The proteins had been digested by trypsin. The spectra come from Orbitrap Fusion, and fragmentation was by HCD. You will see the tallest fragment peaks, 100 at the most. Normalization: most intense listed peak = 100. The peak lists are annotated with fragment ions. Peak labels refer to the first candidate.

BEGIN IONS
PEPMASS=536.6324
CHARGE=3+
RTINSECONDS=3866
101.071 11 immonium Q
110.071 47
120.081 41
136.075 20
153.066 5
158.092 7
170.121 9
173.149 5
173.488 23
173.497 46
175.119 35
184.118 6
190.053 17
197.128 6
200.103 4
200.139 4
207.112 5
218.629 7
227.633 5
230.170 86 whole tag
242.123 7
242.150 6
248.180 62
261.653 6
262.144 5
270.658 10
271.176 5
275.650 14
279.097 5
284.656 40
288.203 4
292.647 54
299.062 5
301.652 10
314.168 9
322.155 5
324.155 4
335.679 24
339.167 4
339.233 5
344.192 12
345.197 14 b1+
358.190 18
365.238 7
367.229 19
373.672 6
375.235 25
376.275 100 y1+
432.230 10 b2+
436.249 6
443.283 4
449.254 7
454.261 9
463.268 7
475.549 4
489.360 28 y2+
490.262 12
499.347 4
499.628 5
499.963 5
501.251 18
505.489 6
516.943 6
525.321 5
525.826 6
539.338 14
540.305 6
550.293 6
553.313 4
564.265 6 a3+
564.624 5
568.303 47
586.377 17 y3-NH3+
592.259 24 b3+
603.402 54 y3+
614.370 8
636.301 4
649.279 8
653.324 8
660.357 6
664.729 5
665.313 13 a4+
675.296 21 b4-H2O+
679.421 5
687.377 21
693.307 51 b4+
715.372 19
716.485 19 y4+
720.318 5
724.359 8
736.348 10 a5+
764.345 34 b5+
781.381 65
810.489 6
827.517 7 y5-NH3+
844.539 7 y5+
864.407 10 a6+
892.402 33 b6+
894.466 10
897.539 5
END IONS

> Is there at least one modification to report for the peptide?
Yes. Mods: a TMT 6/10/11-plex tag on the N-terminus, carbamidomethylation on C3 and a TMT 6/10/11-plex tag on K10.

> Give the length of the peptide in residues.
The peptide has 10 residues.

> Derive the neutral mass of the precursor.
1606.875 Da [(m/z − 1.00728) × 3].

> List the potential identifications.
(tmt)-DSC(cam)TAQLNIK(tmt)
Conf.: 99%
Other candidates: none found

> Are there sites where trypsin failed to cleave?
None.

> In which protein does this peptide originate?
Titin (A0A480SN35), residues 3701 to 3710 (other genes whose proteins hold it: 4).

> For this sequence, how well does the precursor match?
The calculated value is m/z 536.6324, and the resulting error is 0.0 ppm.